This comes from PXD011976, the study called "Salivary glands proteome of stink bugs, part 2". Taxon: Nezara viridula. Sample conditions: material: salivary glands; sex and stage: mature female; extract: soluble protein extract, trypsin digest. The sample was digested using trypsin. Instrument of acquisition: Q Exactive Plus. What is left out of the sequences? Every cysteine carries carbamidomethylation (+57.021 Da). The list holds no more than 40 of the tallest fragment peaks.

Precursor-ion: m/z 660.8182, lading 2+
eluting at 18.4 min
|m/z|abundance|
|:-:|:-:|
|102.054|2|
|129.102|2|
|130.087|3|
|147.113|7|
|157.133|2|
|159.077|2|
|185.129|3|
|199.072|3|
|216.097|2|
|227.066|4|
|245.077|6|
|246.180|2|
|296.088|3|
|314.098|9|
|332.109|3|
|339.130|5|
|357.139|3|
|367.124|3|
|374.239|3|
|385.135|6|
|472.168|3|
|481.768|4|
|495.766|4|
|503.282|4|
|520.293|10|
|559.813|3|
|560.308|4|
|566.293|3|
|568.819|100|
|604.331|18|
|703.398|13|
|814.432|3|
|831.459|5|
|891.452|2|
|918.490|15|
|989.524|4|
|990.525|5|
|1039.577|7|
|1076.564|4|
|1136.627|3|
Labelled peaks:
m/z 147.113: y1 +K
m/z 374.239: y3 +NI
m/z 503.282: y4 +E
m/z 604.331: y5 +T
m/z 703.398: y6 +V
m/z 831.459: y7 +Q
m/z 918.490: y8 +S
m/z 989.524: y9 +A
m/z 1076.564: y10 +S
m/z 245.077: b2 +ED
m/z 332.109: b3 +S
m/z 129.102: y1-H2O
m/z 130.087: y1-NH3
m/z 814.432: y7-NH3
m/z 227.066: b2-H2O
m/z 314.098: b3-H2O
m/z 385.135: b4-H2O
m/z 472.168: b5-H2O
m/z 102.054: a1
m/z 990.525: y9 13C
Proposed peptide: EDSASQVTENIK (99%)
Calculated mass: 1319.6205 Da
Matched intensity: 41%
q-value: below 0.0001
Source protein: Uncharacterized protein (NEZAVI_LOCUS529, A0A9P0E614)
Position in protein: 240-251
Precursor neutral mass: 1319.622 Da